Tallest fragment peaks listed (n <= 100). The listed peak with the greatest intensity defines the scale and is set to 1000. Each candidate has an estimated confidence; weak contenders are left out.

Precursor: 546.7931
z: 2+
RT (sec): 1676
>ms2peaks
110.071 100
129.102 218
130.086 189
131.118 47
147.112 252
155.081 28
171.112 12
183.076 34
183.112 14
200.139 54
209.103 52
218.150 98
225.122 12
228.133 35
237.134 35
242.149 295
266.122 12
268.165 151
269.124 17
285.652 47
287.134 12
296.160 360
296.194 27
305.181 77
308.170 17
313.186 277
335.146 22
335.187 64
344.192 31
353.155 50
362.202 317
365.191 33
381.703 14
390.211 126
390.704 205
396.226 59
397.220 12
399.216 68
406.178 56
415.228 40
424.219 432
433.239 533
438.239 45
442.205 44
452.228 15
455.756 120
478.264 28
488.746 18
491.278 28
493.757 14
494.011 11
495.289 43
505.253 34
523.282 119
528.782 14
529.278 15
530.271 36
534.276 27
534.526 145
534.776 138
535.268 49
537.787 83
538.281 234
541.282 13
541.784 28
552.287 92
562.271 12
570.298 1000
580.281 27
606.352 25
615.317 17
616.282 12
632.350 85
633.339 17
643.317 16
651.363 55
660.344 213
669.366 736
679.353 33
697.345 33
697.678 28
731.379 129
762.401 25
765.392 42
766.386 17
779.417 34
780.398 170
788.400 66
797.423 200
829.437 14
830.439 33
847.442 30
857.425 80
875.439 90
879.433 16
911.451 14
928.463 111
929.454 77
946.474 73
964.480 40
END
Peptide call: (-17.03)-QALQVHAGSAK - 99%
Mods: cyclisation to pyroglutamate on the N-terminus | Theoretical neutral mass: 1091.5724 Da | Error: -0.6 ppm | Source protein: Peroxisomal 2,4-dienoyl-CoA reductase [(3E)-enoyl-CoA-producing] (DECR2, Q9NUI1) | Protein's organism: Homo sapiens | Residues the ladder does not order: none
Fragment ions: 147.112 -> y1; 218.150 -> y2; 305.181 -> y3; 362.202 -> y4; 433.239 -> y5; 570.298 -> y6; 285.652 -> y6 2+; 669.366 -> y7; 335.187 -> y7 2+; 797.423 -> y8; 399.216 -> y8 2+; 455.756 -> y9 2+; 491.278 -> y10 2+; 183.076 -> b2; 296.160 -> b3; 424.219 -> b4; 523.282 -> b5; 660.344 -> b6; 731.379 -> b7; 788.400 -> b8; 875.439 -> b9; 946.474 -> b10; 129.102 -> y1-H2O; 130.086 -> y1-NH3; 200.139 -> y2-H2O; 344.192 -> y4-H2O; 415.228 -> y5-H2O; 552.287 -> y6-H2O; 779.417 -> y8-H2O; 780.398 -> y8-NH3; 390.211 -> y8-H2O 2+; 390.704 -> y8-NH3 2+; 643.317 -> b6-NH3; 857.425 -> b9-H2O; 928.463 -> b10-H2O; 929.454 -> b10-NH3; 155.081 -> a2; 268.165 -> a3; 396.226 -> a4; 495.289 -> a5; 632.350 -> a6; 847.442 -> a9; 537.787 -> precursor-H2O 2+; 538.281 -> precursor-NH3 2+; 209.103 -> int HA; 228.133 -> int QV; 237.134 -> int VH; 242.149 -> int LQ; 266.122 -> int HAG; 287.134 -> int AGSA; 308.170 -> int VHA; 313.186 -> int ALQ; 353.155 -> int HAGS; 365.191 -> int QVH; 110.071 -> immonium H

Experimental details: Sample species: Homo sapiens. Spectra were acquired by HCD fragmentation.